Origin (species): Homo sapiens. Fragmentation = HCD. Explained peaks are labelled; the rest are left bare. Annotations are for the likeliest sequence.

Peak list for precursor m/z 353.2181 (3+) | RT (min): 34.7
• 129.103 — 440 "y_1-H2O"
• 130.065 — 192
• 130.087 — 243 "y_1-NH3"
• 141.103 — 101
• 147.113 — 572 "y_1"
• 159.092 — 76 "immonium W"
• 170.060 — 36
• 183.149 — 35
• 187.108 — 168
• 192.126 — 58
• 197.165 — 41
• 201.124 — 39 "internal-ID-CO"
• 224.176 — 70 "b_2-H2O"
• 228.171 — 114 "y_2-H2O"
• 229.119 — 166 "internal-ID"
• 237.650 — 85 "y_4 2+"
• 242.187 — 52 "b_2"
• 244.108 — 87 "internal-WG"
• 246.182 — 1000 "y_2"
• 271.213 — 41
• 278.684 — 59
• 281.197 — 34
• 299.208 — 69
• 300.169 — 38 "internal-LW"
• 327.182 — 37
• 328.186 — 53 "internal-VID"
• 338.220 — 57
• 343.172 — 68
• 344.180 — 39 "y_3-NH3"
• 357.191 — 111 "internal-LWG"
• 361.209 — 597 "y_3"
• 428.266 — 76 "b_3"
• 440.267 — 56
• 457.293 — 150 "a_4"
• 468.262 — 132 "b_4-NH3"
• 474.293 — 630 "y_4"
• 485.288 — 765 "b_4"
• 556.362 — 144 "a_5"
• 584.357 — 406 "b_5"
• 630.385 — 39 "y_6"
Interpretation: KLWGVIDVK - 0.99
Calculated mass: 1056.6332 Da
Share of listed intensity explained: 85%
Taxon: Homo sapiens
Residues the ladder does not order: K1-L2